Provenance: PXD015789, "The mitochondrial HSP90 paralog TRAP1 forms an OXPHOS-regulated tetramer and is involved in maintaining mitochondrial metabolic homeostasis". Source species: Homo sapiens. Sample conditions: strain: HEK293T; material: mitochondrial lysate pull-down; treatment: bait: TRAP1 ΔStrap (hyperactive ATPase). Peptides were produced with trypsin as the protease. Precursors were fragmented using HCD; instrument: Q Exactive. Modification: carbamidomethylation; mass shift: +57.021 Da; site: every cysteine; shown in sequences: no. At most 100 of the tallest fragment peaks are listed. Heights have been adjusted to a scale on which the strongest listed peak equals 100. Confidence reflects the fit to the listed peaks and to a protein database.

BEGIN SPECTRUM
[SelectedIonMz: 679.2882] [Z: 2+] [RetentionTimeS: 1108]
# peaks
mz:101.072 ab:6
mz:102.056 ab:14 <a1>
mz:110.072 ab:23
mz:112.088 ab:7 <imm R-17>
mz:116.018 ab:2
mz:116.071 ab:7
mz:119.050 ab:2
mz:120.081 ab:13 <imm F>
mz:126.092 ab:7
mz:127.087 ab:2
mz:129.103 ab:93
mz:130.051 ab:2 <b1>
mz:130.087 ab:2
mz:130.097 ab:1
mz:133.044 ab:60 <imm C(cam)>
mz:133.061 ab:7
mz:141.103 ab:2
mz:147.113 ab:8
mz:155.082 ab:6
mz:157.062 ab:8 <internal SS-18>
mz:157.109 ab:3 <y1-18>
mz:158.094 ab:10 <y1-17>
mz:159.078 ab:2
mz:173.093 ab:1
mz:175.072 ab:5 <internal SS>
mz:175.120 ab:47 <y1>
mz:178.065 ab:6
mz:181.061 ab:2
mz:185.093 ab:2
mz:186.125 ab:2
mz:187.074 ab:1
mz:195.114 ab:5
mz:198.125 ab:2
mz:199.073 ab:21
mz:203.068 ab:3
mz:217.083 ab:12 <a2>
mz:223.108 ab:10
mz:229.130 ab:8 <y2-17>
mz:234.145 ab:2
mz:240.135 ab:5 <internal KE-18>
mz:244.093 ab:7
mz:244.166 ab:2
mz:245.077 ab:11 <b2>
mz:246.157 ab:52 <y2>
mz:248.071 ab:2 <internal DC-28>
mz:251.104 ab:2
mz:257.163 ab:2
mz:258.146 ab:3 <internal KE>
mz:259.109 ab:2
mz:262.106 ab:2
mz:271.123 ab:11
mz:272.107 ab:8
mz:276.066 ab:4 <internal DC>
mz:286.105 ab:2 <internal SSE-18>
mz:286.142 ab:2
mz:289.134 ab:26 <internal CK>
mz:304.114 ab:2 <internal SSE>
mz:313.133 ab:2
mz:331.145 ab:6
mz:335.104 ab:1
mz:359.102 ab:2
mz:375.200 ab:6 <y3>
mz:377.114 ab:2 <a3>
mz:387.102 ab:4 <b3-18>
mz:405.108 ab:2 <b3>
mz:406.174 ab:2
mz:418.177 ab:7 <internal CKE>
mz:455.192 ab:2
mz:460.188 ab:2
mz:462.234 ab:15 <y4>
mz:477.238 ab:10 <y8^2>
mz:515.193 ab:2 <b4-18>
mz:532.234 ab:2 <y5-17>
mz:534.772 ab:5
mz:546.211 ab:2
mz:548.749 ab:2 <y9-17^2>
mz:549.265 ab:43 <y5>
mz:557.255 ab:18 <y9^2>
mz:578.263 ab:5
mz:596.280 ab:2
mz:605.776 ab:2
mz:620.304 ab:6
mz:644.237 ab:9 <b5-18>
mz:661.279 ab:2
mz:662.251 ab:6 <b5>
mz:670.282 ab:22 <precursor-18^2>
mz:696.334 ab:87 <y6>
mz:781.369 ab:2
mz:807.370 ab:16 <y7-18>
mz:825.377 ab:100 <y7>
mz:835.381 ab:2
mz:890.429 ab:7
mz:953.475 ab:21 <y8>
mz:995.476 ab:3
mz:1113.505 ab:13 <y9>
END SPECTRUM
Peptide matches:
1) [+42.0106]-SDCKEFSSEAR (90%)
Modified residues: acetylation on the N-terminus
Theoretical neutral mass: 1356.5616 Da
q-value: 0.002
Protein's organism: Homo sapiens
Observed mass: 1356.562 Da
Residues the ladder does not order: none